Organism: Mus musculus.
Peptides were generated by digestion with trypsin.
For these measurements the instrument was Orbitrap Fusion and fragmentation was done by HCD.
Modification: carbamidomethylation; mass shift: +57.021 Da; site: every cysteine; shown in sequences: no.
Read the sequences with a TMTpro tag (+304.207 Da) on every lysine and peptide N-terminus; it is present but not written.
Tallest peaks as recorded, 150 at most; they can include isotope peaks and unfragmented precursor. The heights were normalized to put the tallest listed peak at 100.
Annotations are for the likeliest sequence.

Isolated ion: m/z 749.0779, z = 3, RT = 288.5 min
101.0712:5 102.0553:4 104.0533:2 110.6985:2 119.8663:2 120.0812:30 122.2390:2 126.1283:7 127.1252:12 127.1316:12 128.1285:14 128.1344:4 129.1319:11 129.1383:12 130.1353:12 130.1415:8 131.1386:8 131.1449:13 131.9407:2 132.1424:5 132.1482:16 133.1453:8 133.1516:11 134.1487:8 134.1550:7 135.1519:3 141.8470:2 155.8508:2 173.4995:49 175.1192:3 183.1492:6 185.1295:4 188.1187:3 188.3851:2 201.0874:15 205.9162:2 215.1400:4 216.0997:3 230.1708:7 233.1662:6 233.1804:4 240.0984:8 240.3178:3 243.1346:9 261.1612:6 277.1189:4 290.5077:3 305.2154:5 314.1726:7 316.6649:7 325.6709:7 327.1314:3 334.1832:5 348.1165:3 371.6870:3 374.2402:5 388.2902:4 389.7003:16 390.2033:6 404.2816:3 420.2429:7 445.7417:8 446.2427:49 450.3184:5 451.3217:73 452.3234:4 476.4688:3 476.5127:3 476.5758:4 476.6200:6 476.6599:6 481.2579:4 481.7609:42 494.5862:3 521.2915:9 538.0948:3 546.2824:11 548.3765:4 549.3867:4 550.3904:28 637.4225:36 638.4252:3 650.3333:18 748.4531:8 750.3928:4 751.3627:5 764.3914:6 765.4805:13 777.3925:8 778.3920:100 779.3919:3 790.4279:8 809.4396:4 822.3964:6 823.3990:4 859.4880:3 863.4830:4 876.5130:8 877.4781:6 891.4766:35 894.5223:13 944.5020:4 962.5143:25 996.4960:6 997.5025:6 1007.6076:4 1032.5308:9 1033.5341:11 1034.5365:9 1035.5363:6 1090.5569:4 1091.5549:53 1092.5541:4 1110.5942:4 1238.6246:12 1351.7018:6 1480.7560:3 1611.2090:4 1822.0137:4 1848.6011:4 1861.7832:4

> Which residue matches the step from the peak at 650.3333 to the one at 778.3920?
gap=128.0587; residue=glutamine (Q); residue mass=128.0586

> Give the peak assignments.
451.3217 → y1
550.3904 → y2
637.4225 → y3
765.4805 → y4
894.5223 → y5
1007.6076 → y6
420.2429 → b1
521.2915 → b2
650.3333 → b3
778.3920 → b4
891.4766 → b5
962.5143 → b6
1091.5549 → b7
1238.6246 → b8
1351.7018 → b9
1480.7560 → b10
374.2402 → y4-H2O++
876.5130 → y5-H2O
944.5020 → b6-H2O
750.3928 → a4
863.4830 → a5
185.1295 → internal-IA
201.0874 → internal-AE
215.1400 → internal-LE-CO
216.0997 → internal-QS
233.1662 → internal-FL-CO
243.1346 → internal-LE
261.1612 → internal-FL
277.1189 → internal-EF
314.1726 → internal-IAE
390.2033 → internal-EFL
101.0712 → Q immonium
102.0553 → E immonium
120.0812 → F immonium
305.2154 → whole tag
126.1283 → reporter
127.1252 → reporter
127.1316 → reporter
128.1285 → reporter
128.1344 → reporter
129.1319 → reporter
129.1383 → reporter
130.1353 → reporter
130.1415 → reporter
131.1386 → reporter
131.1449 → reporter
132.1424 → reporter
132.1482 → reporter
133.1453 → reporter
133.1516 → reporter
134.1487 → reporter
134.1550 → reporter
135.1519 → reporter
452.3234 → y1 iso1
638.4252 → y3 iso1
779.3919 → b4 iso1
1092.5541 → b7 iso1

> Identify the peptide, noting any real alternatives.
DTEQIAEFLEQSVK - 99%

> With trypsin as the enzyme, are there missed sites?
None.

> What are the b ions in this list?
b1, b2, b3, b4, b5, b6, b7, b8, b9 and b10.

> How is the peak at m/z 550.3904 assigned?
At m/z 550.3904 the ion is y2, which denotes the last 2 residues (VK), charge 1+.

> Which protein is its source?
DNA ligase 1 (Lig1, P37913), residues 701 to 714.